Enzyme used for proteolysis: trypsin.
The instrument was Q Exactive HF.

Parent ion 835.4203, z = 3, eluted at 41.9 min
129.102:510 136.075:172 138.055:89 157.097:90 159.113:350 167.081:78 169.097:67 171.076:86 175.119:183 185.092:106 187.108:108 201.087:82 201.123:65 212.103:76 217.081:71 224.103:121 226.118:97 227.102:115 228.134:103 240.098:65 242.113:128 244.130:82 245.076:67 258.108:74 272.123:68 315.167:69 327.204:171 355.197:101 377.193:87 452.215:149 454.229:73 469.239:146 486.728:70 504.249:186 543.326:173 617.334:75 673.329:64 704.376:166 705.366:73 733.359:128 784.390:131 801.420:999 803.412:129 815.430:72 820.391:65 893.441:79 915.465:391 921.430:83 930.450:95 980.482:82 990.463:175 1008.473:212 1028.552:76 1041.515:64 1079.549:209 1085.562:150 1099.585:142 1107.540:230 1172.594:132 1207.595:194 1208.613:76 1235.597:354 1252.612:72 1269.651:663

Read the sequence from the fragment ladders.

The precursor ion (m/z 835.4203, charge 3+) has a neutral mass of 2503.239 Da.

Beginning at water plus a proton (19.018), read the y ions from the C-terminus:
y1 175.119: +156.101 = R
y? 504.249: +329.130 = a gap, not read here
y? 617.334: +113.085 = L/I
y? 704.376: +87.042 = S
y? 801.420: +97.044 = P
y? 915.465: +114.045 = N
y? 1028.552: +113.087 = L/I
y? 1085.562: +57.010 = G
y? 1172.594: +87.032 = S
y? 1269.651: +97.057 = P
How far from the last y ion to MH+? 1234.60 = a gap, not read here

b series (read from the N-terminus; start 1.007, a proton):
b? 377.193: +376.186 = a gap, not read here
b? 733.359: +356.166 = a gap, not read here
b? 820.391: +87.032 = S
b? 921.430: +101.039 = T
b? 1008.473: +87.043 = S
b? 1107.540: +99.067 = V
b? 1235.597: +128.057 = Q

So far the sequence reads [gap 376.186][gap 356.166]STSVQPSGLNPSL[gap 329.130]R, with masses in place of the unread parts. I and L are not distinguished.

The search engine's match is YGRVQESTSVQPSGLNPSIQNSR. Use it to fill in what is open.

Gap 376.186 -> YGR (376.186)
Gap 356.166 -> VQE (356.170)
Gap 329.130 -> QNS (329.134)
Peptide mass: 2503.242 Da (calculated).

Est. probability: 0.99
What each peak is:
y1	175.12
y4	504.25
y5	617.33
y6	704.38
y7	801.42
y8	915.47
y9	1028.55
y10	1085.56
y11	1172.59
y12	1269.65
b3	377.19
b6	733.36
b7	820.39
b8	921.43
b9	1008.47
b10	1107.54
b11	1235.60
y7-NH3	784.39
y12-NH3	1252.61
b8-H2O++	452.22
b9-H2O	990.46
a6	705.37
a8	893.44
a9	980.48
a10	1079.55
a11	1207.60
internal-PS-CO	157.10
internal-SV-CO	159.11
internal-PS-H2O	167.08
internal-SV-H2O	169.10
internal-PS	185.09
internal-SV	187.11
internal-SI	201.12
internal-NP	212.10
internal-ES	217.08
internal-PSG-H2O	224.10
internal-QP	226.12
internal-VQ	228.13
internal-QE-H2O	240.10
internal-PSG	242.11
internal-QE	258.11
internal-SVQ	315.17
internal-PSGL	355.20
internal-PSGLN	469.24
imm Y	136.08